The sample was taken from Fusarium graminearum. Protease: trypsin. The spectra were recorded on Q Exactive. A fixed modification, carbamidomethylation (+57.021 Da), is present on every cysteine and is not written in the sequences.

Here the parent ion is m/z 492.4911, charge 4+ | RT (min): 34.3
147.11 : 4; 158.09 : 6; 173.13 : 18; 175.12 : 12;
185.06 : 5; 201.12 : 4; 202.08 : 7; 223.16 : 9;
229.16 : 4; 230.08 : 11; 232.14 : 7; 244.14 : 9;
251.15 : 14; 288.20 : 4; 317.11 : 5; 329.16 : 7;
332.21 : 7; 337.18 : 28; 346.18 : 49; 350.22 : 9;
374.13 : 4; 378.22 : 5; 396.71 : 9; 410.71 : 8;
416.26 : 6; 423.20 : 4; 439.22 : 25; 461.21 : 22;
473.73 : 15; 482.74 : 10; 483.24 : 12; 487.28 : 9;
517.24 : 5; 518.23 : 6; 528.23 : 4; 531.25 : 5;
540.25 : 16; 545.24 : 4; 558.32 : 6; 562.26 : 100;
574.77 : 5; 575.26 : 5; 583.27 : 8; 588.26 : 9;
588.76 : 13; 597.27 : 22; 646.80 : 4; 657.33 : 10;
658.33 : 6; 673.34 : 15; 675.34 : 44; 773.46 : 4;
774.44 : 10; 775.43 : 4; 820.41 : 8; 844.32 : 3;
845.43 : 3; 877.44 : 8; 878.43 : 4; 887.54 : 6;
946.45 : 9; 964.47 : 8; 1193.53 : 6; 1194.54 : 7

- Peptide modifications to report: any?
  Yes, the peptide carries deamidation on N10.

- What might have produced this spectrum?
  - HLVHADFGSN[+0.9840]NVLTDNGR (0.90)
- HLVHADFGSNN[+0.9840]VLTDNGR (0.10)
Localization is not certain.

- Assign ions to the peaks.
  158.09 (y1-NH3); 175.12 (y1); 202.08 (internal-N[+0.9840]N-CO); 223.16 (a2); 230.08 (internal-N[+0.9840]N); 232.14 (y2); 244.14 (b4^2); 251.15 (b2); 317.11 (internal-SN[+0.9840]N); 329.16 (y3-NH3); 332.21 (b3-H2O); 337.18 (b6^2); 346.18 (y3); 350.22 (b3); 374.13 (internal-GSN[+0.9840]N); 410.71 (b7^2); 423.20 (internal-VHAD); 439.22 (b8^2); 461.21 (y4); 473.73 (b9-H2O^2); 482.74 (b9^2); 487.28 (b4); 531.25 (b10-H2O^2); 540.25 (b10^2); 545.24 (y5-NH3); 558.32 (b5); 562.26 (y5); 588.26 (b11-H2O^2); 588.76 (b11-NH3^2); 597.27 (b11^2); 646.80 (b12^2); 657.33 (y6-H2O); 673.34 (b6); 675.34 (y6); 820.41 (b7); 877.44 (b8); 946.45 (b9-H2O); 964.47 (b9); 1193.53 (b11)

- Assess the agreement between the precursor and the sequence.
  Expected m/z 492.4896; deviation +3.0 ppm.